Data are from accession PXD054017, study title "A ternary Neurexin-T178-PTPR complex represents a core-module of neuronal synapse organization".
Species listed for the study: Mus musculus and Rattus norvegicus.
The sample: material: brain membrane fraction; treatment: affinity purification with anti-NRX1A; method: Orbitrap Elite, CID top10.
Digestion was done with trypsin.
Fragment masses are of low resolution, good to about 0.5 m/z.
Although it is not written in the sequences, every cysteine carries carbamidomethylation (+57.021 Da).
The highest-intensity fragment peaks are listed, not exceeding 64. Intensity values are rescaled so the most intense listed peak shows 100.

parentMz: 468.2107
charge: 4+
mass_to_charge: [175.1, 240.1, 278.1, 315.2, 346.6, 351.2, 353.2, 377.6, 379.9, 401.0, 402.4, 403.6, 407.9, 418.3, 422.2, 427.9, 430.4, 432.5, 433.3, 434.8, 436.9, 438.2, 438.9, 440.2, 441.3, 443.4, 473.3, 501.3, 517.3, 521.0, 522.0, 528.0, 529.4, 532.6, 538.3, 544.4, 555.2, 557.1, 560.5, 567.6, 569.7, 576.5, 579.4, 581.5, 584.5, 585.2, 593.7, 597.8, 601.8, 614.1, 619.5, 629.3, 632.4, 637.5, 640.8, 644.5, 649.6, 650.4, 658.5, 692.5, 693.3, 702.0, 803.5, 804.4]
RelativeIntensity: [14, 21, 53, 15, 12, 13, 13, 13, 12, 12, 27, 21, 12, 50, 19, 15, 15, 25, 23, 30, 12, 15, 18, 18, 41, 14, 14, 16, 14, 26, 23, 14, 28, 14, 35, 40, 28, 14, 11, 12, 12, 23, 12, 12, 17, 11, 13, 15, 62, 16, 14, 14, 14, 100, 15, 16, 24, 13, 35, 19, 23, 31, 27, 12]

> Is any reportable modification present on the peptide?
Yes; cyclisation to pyroglutamate on the N-terminus.

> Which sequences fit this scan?
[Gln->pyro-Glu]-QKEVSEENHNHHNER (99%)

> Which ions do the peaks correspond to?
y1+ 175.1, y3+ 418.3, y8++ 529.4, y9++ 593.7, y11++ 702.0, y13+++ 544.4, b2+ 240.1, a4+ 440.2, b5++ or y4++ 278.1, y4+ or b5+ 555.2, y10++ or b11++ 658.5

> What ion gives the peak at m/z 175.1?
For m/z 175.1, the assignment is y1+: the last residue (R), charge 1+.

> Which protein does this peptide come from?
Poly [ADP-ribose] polymerase tankyrase-1 (Tnks, Q6PFX9, Mus musculus), residues 1159 to 1173; the same sequence is also encoded elsewhere (other genes: 1).

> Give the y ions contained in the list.
y1, y3, y8, y9, y11 and y13.